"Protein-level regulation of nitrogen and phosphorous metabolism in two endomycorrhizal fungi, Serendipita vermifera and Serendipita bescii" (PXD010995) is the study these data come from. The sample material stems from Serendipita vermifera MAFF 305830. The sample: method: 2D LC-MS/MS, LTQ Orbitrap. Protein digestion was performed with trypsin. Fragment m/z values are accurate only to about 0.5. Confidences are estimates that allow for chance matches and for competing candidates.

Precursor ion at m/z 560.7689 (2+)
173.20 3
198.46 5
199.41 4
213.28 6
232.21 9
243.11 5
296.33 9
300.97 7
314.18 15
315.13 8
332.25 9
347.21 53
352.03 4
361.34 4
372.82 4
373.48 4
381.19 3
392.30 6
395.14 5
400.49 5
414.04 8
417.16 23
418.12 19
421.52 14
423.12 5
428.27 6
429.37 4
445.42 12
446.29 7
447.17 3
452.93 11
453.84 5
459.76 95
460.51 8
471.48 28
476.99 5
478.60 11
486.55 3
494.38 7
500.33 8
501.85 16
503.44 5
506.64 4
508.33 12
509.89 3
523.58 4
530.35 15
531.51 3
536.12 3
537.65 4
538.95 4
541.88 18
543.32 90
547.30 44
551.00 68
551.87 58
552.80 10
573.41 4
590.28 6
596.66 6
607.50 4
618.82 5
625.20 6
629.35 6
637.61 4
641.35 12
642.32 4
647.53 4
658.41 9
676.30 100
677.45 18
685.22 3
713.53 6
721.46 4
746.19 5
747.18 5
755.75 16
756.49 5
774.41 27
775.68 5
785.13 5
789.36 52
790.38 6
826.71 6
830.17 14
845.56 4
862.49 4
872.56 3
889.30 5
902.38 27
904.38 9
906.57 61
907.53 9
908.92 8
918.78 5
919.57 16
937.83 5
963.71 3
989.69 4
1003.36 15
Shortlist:
#1 MSLIEEAN[Deamidated]GR [99%]
Calculated monoisotopic mass: 1119.5230 Da; Precursor mass error: +0.2 ppm; Share of listed intensity explained: 27%; Bonds covered: 6 of 9; From protein: Alpha-1,4 glucan phosphorylase (M408DRAFT_15942, A0A0C3BAQ6); Residues: 452-461; Organism: Serendipita vermifera; Measured neutral mass: 1119.523 Da; Order not fixed by the main ion series: M1-S2, E6-A7, G9-R10
Peak labels: 232.21 [y2+], 347.21 [y3+], 547.30 [y5+], 676.30 [y6+], 789.36 [y7+], 902.38 [y8+], 332.25 [b3+], 774.41 [b7+], 314.18 [b3-H2O+], 677.45 [y6+ 13C], 790.38 [y7+ 13C]